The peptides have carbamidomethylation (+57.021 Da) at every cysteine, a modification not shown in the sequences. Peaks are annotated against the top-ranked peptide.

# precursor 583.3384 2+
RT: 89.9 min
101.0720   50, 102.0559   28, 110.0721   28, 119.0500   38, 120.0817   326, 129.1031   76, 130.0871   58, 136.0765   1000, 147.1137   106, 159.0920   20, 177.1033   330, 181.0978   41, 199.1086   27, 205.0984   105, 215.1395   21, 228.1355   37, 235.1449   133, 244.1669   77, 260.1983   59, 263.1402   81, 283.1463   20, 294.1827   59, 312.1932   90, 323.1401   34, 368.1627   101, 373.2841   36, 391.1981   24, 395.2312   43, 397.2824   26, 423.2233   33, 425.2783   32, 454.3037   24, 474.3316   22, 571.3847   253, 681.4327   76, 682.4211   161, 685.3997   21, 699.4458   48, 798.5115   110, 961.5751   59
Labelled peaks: y1+ (147.11) | y2+ (260.20) | y3+ (373.28) | y4+ (474.33) | y5+ (571.38) | y6+ (699.45) | y7+ (798.51) | y8+ (961.58) | b2+ (205.10) | b3+ (368.16) | y1-H2O+ (129.10) | y1-NH3+ (130.09) | y6-H2O+ (681.43) | y6-NH3+ (682.42) | a2+ (177.10) | int(PT-H2O) (181.10) | int(PT) (199.11) | int(TL) (215.14) | int(VQ) (228.14) | int(YV-CO) (235.14) | int(YV) (263.14) | int(PTL-H2O) (294.18) | int(PTL) (312.19) | int(YVQ) (391.20) | int(PTLI) (425.28) | imm(Q) (101.07) | imm(F) (120.08) | imm(Y) (136.08)
Assignment: GFYVQPTLIK, 99%
PTMs: none; Formula: C57H88N12O14; Monoisotopic mass: 1164.6543 Da; Explained intensity: 90%; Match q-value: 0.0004; Stretches of unproven order: G1-F2

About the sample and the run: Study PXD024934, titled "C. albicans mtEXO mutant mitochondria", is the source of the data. This sample is of Candida albicans origin. The proteins underwent trypsin digestion. For these measurements the instrument was LTQ Orbitrap Elite and fragmentation was done by HCD.